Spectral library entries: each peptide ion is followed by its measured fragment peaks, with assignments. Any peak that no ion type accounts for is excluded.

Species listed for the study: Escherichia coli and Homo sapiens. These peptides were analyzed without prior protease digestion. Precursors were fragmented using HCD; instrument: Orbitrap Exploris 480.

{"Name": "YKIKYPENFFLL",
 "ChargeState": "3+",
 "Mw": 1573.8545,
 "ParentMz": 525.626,
 "masses": [120.081,132.102,136.076,245.186,292.166,341.147,405.248,518.776,583.797,592.311,1036.552,1183.619],
 "heights": [999,832,429,112,120,92,68,68,57,168,87,131],
 "annotation": ["F immonium","y1","Y immonium","y2","b2","PEN internal","b3","b8^2+","b9-NH3^2+","b9^2+","b8","b9"]}
Conf.: 0.99

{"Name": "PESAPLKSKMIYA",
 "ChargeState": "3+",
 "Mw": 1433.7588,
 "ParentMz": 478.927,
 "masses": [136.076,199.108,227.103,253.119,314.133,367.161,385.172,460.262,469.772,482.220,535.289,591.827,712.359,840.471],
 "heights": [999,368,293,396,137,120,335,103,92,112,104,83,138,106],
 "annotation": ["Y immonium","a2","b2","y2","b3","b4-H2O","b4","SKMI internal","b9^2+","b5","b10^2+","b11^2+","y6","y7"]}
Conf.: 0.99

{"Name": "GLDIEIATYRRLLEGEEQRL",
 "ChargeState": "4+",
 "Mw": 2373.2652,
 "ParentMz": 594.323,
 "masses": [132.102,136.076,143.118,171.113,201.123,215.139,229.119,243.135,286.139,358.160,416.262,578.647,578.981,589.825,590.073,590.323,616.343,659.358,697.052,731.368,735.394,823.435,858.952,915.493,973.499,980.018,1086.583],
 "heights": [28,88,624,165,125,38,53,20,80,28,53,19,25,20,28,29,86,275,274,27,999,27,52,34,14,31,13],
 "annotation": ["y1","Y immonium","a2","b2","LD-CO internal","IE-CO internal","LD internal","IE internal","b3","DIE internal","y3","y14^3+","y14^3+ isotope","prec-H2O^4+","prec-NH3^4+","prec-NH3^4+ isotope","y15^3+","y16^3+","y17^3+","y6","y18^3+","y13-NH3^2+","y14-NH3^2+","b16^2+","y8","b17^2+","y9"]}
Conf.: 0.99

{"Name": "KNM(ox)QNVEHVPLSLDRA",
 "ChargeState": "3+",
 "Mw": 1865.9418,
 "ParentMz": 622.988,
 "masses": [110.071,183.149,197.129,209.140,211.144,226.119,237.135,246.156,267.109,366.178,386.222,490.717,499.230,548.764,561.300,632.282,674.384,682.390,731.353,753.429,754.414,771.437,796.398,832.403,837.929,843.368,860.394,869.934,870.513,933.452,997.453,1007.560,1032.525,1096.523,1136.611],
 "heights": [399,55,14,22,23,12,23,53,19,20,87,40,349,62,94,15,61,13,42,19,34,999,46,12,14,41,248,21,66,26,59,25,28,36,12],
 "annotation": ["H immonium","PL-CO internal","VP internal","HV-CO internal","PL internal","b2-NH3","HV internal","y2","EH internal","b6^2+","y7^2+","b8-NH3^2+","b8^2+","b9^2+","y5","b5","y6","PLSLDR internal","b6","y7-H2O","y7-NH3","y7","b7-CH4SO","a7","y15-CH4SO^2+","b7-NH3","b7","y15^2+","y8","b8-CH4SO","b8","y9","b9-CH4SO","b9","y10"]}
Conf.: 0.99